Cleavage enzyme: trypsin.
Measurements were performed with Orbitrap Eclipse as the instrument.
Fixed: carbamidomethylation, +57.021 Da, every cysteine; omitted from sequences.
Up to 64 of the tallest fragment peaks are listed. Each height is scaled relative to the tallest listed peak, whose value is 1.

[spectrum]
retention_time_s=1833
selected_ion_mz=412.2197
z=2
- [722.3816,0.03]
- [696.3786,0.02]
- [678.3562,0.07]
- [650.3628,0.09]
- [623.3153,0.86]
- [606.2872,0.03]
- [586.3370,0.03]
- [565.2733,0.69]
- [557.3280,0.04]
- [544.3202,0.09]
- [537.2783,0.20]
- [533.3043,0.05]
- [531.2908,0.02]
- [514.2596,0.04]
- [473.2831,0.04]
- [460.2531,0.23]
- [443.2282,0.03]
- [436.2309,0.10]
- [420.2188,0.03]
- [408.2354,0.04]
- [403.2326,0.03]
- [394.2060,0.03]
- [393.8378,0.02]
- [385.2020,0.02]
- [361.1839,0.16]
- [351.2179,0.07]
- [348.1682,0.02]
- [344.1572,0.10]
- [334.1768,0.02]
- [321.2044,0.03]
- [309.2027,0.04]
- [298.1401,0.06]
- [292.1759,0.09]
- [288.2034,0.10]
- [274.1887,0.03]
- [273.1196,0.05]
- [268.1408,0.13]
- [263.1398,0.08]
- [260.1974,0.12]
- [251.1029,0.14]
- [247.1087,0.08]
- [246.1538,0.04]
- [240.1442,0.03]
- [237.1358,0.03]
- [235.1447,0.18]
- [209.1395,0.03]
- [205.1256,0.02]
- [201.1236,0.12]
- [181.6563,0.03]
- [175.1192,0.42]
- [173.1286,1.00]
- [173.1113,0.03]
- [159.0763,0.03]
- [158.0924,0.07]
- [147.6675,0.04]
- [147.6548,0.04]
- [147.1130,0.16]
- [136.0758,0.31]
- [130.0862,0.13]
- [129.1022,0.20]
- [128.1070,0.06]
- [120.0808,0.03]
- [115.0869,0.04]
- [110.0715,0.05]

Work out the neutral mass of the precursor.
Result 822.425 Da; calc: (m/z − 1.00728) × 2.

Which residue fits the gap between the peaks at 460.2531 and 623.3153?
The gap equals 163.0622 and corresponds to tyrosine (Y), which has a residue mass of 163.0633.

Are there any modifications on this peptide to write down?
No reportable modification.

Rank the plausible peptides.
TVYVADR
Assignment confidence: 99%

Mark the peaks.
a2 (173.1286), y5 (623.3153), y1 (175.1192), imm(Y) (136.0758), y4 (460.2531), VY-CO internal (235.1447), y3 (361.1839), b2 (201.1236), y3-NH3 (344.1572), VY internal (263.1398), y1-NH3 (158.0924), y2-NH3 (273.1196), y6 (722.3816), y4-NH3 (443.2282), y5-NH3 (606.2872), YVA internal (334.1768)

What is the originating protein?
Serine/threonine-protein kinase PknD (pknD, P9WI79), residues 648 to 654.